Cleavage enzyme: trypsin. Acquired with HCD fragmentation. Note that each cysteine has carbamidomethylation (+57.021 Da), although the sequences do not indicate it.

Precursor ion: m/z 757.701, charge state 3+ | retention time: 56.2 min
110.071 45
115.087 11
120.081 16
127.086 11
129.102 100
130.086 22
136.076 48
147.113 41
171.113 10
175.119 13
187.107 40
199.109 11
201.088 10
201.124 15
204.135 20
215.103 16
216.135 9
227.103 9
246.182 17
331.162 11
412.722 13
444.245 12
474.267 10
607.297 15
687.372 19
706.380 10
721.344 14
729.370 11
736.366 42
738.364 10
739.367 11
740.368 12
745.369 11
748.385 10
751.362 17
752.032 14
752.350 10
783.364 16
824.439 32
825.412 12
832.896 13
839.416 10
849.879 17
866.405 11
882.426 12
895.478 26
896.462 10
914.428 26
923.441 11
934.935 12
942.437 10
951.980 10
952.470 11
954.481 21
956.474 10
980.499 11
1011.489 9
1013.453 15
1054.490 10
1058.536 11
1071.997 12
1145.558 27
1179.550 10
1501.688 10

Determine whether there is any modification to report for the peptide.
Yes, list oxidation on M8.

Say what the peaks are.
129.102 y1-H2O | 136.076 imm. Y | 110.071 imm. H | 736.366 p-CH4SO^3 | 147.113 y1 | 187.107 y2-NH3 | 824.439 y8 | 1145.558 y11 | 914.428 y16^2 | 895.478 y9 | 130.086 y1-NH3 | 204.135 y2 | 687.372 y7 | 751.362 y14-CH4SO^2 | 849.879 b14^2 | 783.364 y14^2 | 1013.453 b8 | 201.124 IS internal | 752.032 p-NH3^3 | 412.722 y8^2 | 832.896 y15^2 | 444.245 b4 | 934.935 b16^2 | 882.426 y16-CH4SO^2 | 1071.997 y19^2 | 331.162 b3 | 199.109 b2-NH3 | 866.405 b7 | 1058.536 y10 | 171.113 VA internal | 474.267 y5 | 706.380 b6 | 1054.490 b19-NH3^2 | 216.135 b2

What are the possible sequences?
#1 KSDIYVCM[Oxidation]ISYAHNVAAQGK 0.99

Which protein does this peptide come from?
Rab GDP dissociation inhibitor alpha (GDI1, P31150, Homo sapiens), residues 329 to 348 (shared; other genes: 1).

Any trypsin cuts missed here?
1 missed: after K1.